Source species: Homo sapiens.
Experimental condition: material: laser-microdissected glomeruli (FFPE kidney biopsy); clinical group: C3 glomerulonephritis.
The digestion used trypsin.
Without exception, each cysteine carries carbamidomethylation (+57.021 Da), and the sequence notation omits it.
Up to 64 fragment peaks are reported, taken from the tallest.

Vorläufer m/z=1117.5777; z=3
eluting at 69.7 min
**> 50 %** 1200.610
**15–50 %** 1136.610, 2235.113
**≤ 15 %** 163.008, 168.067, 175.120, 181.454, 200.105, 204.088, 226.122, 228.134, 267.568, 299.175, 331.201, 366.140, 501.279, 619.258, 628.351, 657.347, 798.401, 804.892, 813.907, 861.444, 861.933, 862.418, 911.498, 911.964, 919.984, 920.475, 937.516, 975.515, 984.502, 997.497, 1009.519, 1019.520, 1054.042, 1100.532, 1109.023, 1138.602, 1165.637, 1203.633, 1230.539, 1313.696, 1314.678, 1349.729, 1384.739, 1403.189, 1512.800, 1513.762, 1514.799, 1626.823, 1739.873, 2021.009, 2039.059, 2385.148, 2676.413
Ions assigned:
- 175.120: y(1)
- 200.105: int. QA
- 226.122: int. PQ
- 228.134: int. VQ
- 299.175: int. VQA
- 619.258: b(6)
- 628.351: y(5)
- 657.347: y(11)++
- 804.892: b(16)-H2O++
- 813.907: b(16)++
- 861.444: b(17)-H2O++
- 861.933: b(17)-NH3++
- 862.418: y(7)
- 911.498: y(8)-CH4SO
- 919.984: b(18)++
- 975.515: y(8)
- 1019.520: b(20)++
- 1136.610: y(10)-CH4SO
- 1200.610: y(10)
- 1313.696: y(11)
- 1384.739: y(12)
- 1512.800: y(13)
- 1626.823: b(16)
- 1739.873: b(17)
- 2021.009: b(20)-NH3
Suggested sequence: CTATNAAGTTQSHVLLLVQALPQISM(+15.99)PQEVR (very likely)
PTMs: oxidation on M26 | Chemical formula: C142H240N42O47S2 | Monoisotopic mass: 3349.7122 Da | Error: -0.3 ppm | Explained intensity: 66% | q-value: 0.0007 | Protein match: Basement membrane-specific heparan sulfate proteoglycan core protein (HSPG2, P98160) | Taxon: Homo sapiens | Observed mass: 3349.711 Da